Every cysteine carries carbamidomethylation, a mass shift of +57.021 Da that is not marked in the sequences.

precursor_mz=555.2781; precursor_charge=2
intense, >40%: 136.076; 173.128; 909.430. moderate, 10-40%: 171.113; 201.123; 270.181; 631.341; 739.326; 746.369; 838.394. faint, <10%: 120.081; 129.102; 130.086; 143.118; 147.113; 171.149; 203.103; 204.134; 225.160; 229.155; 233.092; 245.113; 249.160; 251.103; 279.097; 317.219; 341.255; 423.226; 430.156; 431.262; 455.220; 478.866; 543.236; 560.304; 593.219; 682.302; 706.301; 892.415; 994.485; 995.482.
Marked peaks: y1 +K (147.113); y2 +G (204.134); y3 +L (317.219); y4 +N (431.262); y5 +E (560.304); y6 +A (631.341); y7 +D (746.369); y8 +Y (909.430); y8(2+) (455.220); b2 +SL (201.123); y1-H2O (129.102); y1-NH3 (130.086); a2 (173.128); internal YD-CO (251.103); internal YD (279.097); internal DAEN (430.156); immonium Y (136.076)
Top hit: SLYDAENLGK
Confidence: near certain
PTMs: none | Chemical formula: C48H76N12O18 | Mass error: +1.4 ppm | Matched intensity: 68% | Backbone bonds with an ion: 8 of 9 | Protein match: Long-chain-fatty-acid--CoA ligase 5 (ACSL5, Q9ULC5) | Species: Homo sapiens | Order not fixed by the main ion series: S1-L2
Apparently also in the isolation window: IGVVGGSDFEK (2+), giving b2 (171.113); b3 (270.181); y3 (423.226); y6 (682.302); y7 (739.326); y8 (838.394); y10 (994.485)

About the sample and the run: Organism of origin: Homo sapiens. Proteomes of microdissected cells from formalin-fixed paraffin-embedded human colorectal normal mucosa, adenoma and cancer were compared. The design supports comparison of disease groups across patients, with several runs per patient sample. Spectra were acquired by HCD fragmentation.